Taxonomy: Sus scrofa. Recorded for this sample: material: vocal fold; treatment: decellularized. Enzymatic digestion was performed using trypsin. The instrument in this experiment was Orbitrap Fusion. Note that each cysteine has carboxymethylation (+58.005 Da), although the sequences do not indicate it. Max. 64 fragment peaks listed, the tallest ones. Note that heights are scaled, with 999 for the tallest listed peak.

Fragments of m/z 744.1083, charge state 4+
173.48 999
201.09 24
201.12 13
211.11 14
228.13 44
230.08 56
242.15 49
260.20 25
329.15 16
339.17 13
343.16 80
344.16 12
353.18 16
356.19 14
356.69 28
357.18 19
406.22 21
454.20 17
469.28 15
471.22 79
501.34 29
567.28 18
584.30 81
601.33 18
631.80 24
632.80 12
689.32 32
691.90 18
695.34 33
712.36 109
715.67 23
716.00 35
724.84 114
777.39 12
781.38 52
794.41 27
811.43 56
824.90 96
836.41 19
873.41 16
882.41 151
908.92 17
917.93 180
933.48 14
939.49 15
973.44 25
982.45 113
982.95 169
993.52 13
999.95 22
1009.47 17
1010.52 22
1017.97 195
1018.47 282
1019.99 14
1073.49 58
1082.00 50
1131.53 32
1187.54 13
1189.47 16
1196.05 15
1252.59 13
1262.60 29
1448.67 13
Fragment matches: 260.20 [y2 +IK] | 501.34 [y4 +QL] | 777.39 [y6 +CD] | 933.48 [y7 +R] | 1262.60 [y10 +AEE] | 631.80 [y10++] | 689.32 [y11++ +D] | 1448.67 [y12 +A] | 724.84 [y12++] | 781.38 [y13++ +L] | 824.90 [y14++ +S] | 882.41 [y15++ +D] | 917.93 [y16++ +A] | 982.45 [y17++ +E] | 1017.97 [y18++ +A] | 1082.00 [y19++ +Q] | 1131.53 [y20++ +V] | 230.08 [b2 +ND] | 343.16 [b3 +L] | 471.22 [b4 +Q] | 584.30 [b5 +L] | 712.36 [b6 +Q] | 811.43 [b7 +V] | 939.49 [b8 +Q] | 1010.52 [b9 +A] | 873.41 [y15-H2O++] | 908.92 [y16-H2O++] | 973.44 [y17-H2O++] | 1073.49 [y19-NH3++] | 454.20 [b4-NH3] | 567.28 [b5-NH3] | 695.34 [b6-NH3] | 794.41 [b7-NH3] | 201.09 [int. AE] | 201.12 [int. SL] | 228.13 [int. QV] | 242.15 [int. LQ] | 329.15 [int. QAE] | 356.19 [int. QVQ] | 469.28 [int. QLQV] | 982.95 [y17++ isotope] | 1018.47 [y18++ isotope]
ID: NDLQLQVQAEADSLADAEERCDQLIK
How sure: secure
Modified residues: only the fixed ones | Calculated monoisotopic mass: 2972.4033 Da | Explained intensity: 65% | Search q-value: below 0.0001 | Residues the ladder does not order: N1-D2, A17-E19, C21-D22, Q23-L24, I25-K26